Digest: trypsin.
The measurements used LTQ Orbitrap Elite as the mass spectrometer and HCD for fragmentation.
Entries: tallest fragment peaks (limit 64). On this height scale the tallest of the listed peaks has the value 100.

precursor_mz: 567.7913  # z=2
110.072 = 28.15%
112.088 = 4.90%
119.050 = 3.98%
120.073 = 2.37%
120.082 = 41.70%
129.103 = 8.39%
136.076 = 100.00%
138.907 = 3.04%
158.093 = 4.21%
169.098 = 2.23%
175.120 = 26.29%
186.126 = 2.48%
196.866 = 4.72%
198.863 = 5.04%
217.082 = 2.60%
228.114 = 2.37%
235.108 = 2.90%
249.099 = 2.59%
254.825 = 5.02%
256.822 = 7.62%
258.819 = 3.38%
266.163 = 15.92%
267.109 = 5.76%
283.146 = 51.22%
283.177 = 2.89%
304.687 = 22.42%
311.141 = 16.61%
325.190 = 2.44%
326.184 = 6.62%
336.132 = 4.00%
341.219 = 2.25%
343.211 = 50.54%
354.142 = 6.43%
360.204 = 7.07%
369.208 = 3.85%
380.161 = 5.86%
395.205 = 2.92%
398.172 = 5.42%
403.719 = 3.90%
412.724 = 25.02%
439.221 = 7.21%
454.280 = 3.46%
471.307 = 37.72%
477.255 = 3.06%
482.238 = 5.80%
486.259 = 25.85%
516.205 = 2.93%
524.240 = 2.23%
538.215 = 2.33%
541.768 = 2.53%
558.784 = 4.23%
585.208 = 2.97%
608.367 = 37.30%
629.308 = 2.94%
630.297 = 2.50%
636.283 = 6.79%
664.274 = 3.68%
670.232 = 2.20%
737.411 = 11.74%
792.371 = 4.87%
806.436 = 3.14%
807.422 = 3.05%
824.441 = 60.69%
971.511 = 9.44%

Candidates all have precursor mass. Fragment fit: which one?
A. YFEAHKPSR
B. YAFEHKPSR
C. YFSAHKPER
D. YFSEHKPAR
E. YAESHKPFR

D = YFSEHKPAR. Matching the b and y ions to the spectrum gives 6 for A, 4 for B, 9 for C, 15 for D and 4 for E.

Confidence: 99%
Identified fragments: 110.072 (H immonium); 112.088 (R-NH3 immonium); 120.082 (F immonium); 136.076 (Y immonium); 158.093 (y1-NH3); 169.098 (internal PA); 175.120 (y1); 217.082 (internal SE); 235.108 (internal FS); 249.099 (internal EH-H2O); 266.163 (internal HK); 267.109 (internal EH); 283.146 (a2); 304.687 (y5++); 311.141 (b2); 326.184 (y3-NH3); 336.132 (internal SEH-H2O); 343.211 (y3); 354.142 (internal SEH); 360.204 (y6-H2O++); 369.208 (y6++); 380.161 (b3-H2O); 395.205 (internal EHK); 398.172 (b3); 403.719 (y7-H2O++); 412.724 (y7++); 454.280 (y4-NH3); 471.307 (y4); 477.255 (y8-H2O++); 482.238 (internal SEHK); 486.259 (y8++); 558.784 (prec-H2O++); 608.367 (y5); 636.283 (a5); 664.274 (b5); 737.411 (y6); 792.371 (b6); 806.436 (y7-H2O); 807.422 (y7-NH3); 824.441 (y7); 971.511 (y8)